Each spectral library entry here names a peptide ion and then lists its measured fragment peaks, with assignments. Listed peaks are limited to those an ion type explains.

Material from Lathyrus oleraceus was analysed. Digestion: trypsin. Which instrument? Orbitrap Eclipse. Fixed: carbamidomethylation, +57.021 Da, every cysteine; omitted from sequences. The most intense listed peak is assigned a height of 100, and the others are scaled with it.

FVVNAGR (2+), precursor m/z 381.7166
m/z 72.081, Int. 11 [immonium V]; m/z 101.071, Int. 5 [int(AG-CO)]; m/z 112.087, Int. 3 [immonium R-NH3]; m/z 120.081, Int. 100 [immonium F]; m/z 129.066, Int. 20 [int(AG)];
m/z 157.109, Int. 2 [y1-H2O]; m/z 158.093, Int. 14 [y1-NH3]; m/z 175.119, Int. 40 [y1]; m/z 186.124, Int. 2 [int(VN-CO)]; m/z 214.119, Int. 4 [int(VN)];
m/z 215.114, Int. 3 [y2-NH3]; m/z 219.150, Int. 48 [a2]; m/z 232.141, Int. 2 [y2]; m/z 247.145, Int. 7 [b2]; m/z 285.157, Int. 2 [int(VNA)];
m/z 286.152, Int. 6 [y3-NH3]; m/z 303.179, Int. 5 [y3]; m/z 372.712, Int. 23 [prec-H2O++]; m/z 400.195, Int. 7 [y4-NH3]; m/z 417.221, Int. 20 [y4];
m/z 499.266, Int. 6 [y5-NH3]; m/z 516.290, Int. 62 [y5]; m/z 615.358, Int. 9 [y6]
Reliability: secure

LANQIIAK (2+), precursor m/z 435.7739
m/z 84.044, Int. 7 [immonium Q-NH3]; m/z 84.081, Int. 16 [immonium K-NH3]; m/z 86.096, Int. 100 [immonium L/I]; m/z 87.055, Int. 4 [immonium N]; m/z 101.071, Int. 5 [immonium Q];
m/z 129.102, Int. 24 [y1-H2O]; m/z 130.086, Int. 10 [y1-NH3]; m/z 147.113, Int. 16 [y1]; m/z 157.133, Int. 42 [a2]; m/z 158.092, Int. 3 [int(AN-CO)];
m/z 185.129, Int. 14 [b2]; m/z 186.087, Int. 3 [int(AN)]; m/z 200.139, Int. 3 [y2-H2O]; m/z 214.156, Int. 2 [int(QI-CO)]; m/z 218.150, Int. 20 [y2];
m/z 242.150, Int. 3 [int(QI)]; m/z 243.109, Int. 31 [int(NQ)]; m/z 299.172, Int. 3 [b3]; m/z 314.146, Int. 16 [int(ANQ)]; m/z 331.234, Int. 23 [y3];
m/z 356.193, Int. 28 [int(NQI)]; m/z 399.236, Int. 3 [a4]; m/z 410.204, Int. 5 [b4-NH3]; m/z 427.231, Int. 18 [b4]; m/z 444.318, Int. 12 [y4];
m/z 469.277, Int. 6 [int(NQII)]; m/z 512.320, Int. 3 [a5]; m/z 523.288, Int. 3 [b5-NH3]; m/z 540.314, Int. 7 [b5]; m/z 555.351, Int. 4 [y5-NH3];
m/z 572.377, Int. 5 [y5]; m/z 669.393, Int. 5 [y6-NH3]; m/z 686.419, Int. 33 [y6]; m/z 740.429, Int. 4 [y7-NH3]; m/z 757.456, Int. 30 [y7]
Reliability: secure